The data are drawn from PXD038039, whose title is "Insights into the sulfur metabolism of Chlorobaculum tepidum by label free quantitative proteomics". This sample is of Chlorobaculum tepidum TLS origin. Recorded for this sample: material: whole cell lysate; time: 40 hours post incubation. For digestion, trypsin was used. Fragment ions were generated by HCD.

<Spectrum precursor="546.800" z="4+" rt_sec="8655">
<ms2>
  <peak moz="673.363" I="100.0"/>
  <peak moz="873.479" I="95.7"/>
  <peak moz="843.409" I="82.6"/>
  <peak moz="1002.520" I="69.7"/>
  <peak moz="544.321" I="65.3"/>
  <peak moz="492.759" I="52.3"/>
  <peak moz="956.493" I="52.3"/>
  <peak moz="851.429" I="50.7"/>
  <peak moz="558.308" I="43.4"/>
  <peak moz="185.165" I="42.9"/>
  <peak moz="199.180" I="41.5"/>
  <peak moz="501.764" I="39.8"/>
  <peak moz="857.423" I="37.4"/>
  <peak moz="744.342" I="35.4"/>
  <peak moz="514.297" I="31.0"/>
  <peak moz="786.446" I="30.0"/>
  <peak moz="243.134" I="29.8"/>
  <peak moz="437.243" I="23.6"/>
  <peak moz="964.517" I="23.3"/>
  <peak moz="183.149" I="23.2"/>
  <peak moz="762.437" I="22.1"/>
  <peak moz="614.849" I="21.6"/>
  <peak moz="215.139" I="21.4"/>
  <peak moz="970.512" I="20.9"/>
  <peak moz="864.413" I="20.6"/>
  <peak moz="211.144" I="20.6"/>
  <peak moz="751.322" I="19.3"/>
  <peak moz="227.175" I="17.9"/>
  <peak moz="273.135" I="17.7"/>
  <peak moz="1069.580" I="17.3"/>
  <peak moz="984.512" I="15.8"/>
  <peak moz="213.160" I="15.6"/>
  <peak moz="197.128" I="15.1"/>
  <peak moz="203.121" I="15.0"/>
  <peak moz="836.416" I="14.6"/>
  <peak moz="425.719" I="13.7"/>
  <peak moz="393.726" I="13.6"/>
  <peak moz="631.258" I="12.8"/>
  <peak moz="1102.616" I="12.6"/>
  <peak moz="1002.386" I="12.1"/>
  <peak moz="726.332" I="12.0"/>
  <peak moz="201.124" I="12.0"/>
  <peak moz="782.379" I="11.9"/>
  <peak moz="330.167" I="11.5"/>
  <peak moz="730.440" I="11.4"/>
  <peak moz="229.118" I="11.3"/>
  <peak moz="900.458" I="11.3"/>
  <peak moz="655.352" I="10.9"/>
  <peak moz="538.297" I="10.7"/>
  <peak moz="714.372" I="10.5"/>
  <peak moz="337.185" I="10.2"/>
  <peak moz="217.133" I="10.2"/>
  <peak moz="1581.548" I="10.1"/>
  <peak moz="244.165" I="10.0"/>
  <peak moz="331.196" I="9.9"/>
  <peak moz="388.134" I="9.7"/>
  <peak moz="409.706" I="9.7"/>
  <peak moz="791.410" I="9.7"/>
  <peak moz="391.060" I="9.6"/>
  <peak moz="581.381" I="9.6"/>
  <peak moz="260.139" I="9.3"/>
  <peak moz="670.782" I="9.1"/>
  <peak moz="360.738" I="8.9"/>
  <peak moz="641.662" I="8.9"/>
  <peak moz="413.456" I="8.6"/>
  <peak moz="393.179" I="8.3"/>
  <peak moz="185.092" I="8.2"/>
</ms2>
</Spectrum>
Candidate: VLDKEEEILIESIEGRPSK (0.99)
Modifications: none
Formula: C95H162N24O34
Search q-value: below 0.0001
Protein match: Cell division protein FtsA (ftsA, Q8KGD7)
Position in protein: 274-292
Protein's organism: Chlorobaculum tepidum
Observed mass: 2183.171 Da
Ion assignments: 331.196 y3 +PSK | 544.321 y5 +GR | 673.363 y6 +E | 337.185 y6++ | 786.446 y7 +I | 393.726 y7++ | 873.479 y8 +S | 437.243 y8++ | 1002.520 y9 +E | 501.764 y9++ | 558.308 y10++ +I | 614.849 y11++ +L | 213.160 b2 +VL | 714.372 b6 | 843.409 b7 +E | 956.493 b8 +I | 1069.580 b9 +L | 655.352 y6-H2O | 984.512 y9-H2O | 492.759 y9-H2O++ | 185.165 a2 | 185.092 int PS | 199.180 int IL-CO | 201.124 int SI | 215.139 int EI-CO | 227.175 int IL | 229.118 int LD | 243.134 int EI | 330.167 int IES | 388.134 int EEE